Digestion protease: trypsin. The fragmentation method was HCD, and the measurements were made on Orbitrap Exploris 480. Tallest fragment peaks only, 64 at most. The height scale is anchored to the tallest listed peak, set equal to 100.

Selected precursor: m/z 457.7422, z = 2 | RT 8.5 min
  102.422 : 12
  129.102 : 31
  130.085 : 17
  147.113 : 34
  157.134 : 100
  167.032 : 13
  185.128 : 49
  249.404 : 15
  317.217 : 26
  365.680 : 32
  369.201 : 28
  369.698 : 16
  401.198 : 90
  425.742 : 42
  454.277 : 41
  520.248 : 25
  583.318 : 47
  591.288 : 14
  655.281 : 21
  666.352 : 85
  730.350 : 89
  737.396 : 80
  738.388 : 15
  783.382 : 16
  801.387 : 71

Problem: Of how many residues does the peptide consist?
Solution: It contains 8 residues.

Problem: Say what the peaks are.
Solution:
y1 147.113
y3 317.217
y4 454.277
y5 583.318
y6 730.350
y6^2+ 365.680
y7 801.387
y7^2+ 401.198
b2 185.128
b6 655.281
y1-H2O 129.102
y1-NH3 130.085
y6-CH4SO 666.352
y7-CH4SO 737.396
y7-H2O 783.382
y7-CH4SO^2+ 369.201
b6-CH4SO 591.288
a2 157.134
prec-CH4SO^2+ 425.742

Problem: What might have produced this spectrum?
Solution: LAM[Oxidation]EHGLK (confidence 99%)